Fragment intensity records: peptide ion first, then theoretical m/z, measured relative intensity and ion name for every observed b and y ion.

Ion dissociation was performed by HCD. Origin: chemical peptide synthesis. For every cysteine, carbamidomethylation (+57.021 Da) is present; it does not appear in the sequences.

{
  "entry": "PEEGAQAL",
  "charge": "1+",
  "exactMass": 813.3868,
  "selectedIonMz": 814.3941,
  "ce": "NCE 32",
  "peaks": [[132.102, 14, "y1"], [227.103, 100, "b2"], [331.198, 17, "y3"], [356.145, 96, "b3"], [413.167, 42, "b4"], [484.204, 67, "b5"], [588.299, 9, "y6"], [612.262, 88, "b6"], [683.299, 54, "b7"]]
}

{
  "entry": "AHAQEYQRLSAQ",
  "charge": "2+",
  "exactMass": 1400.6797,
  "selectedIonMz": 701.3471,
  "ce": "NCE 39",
  "peaks": [[147.076, 7, "y1"], [209.103, 100, "b2"], [218.114, 3, "y2"], [280.140, 22, "b3"], [408.199, 2, "b4"], [492.736, 2, "b8(2+)"], [537.242, 2, "b5"], [574.331, 4, "y5"], [665.829, 2, "y11(2+)"], [702.389, 3, "y6"], [865.453, 10, "y7"], [994.495, 11, "y8"], [1122.554, 15, "y9"], [1193.591, 35, "y10"]]
}

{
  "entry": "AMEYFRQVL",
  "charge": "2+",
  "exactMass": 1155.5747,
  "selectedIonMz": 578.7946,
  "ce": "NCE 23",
  "peaks": [[132.102, 15, "y1"], [203.085, 55, "b2"], [231.170, 8, "y2"], [332.127, 32, "b3"], [359.229, 2, "y3"], [413.235, 1, "y6(2+)"], [463.713, 29, "b7(2+)"], [477.756, 8, "y7(2+)"], [495.191, 7, "b4"], [513.247, 21, "b8(2+)"], [515.330, 17, "y4"], [543.276, 10, "y8(2+)"], [642.259, 2, "b5"], [662.398, 42, "y5"], [798.360, 8, "b6"], [825.462, 67, "y6"], [926.419, 36, "b7"], [954.504, 100, "y7"], [1025.487, 18, "b8"], [1085.545, 2, "y8"]]
}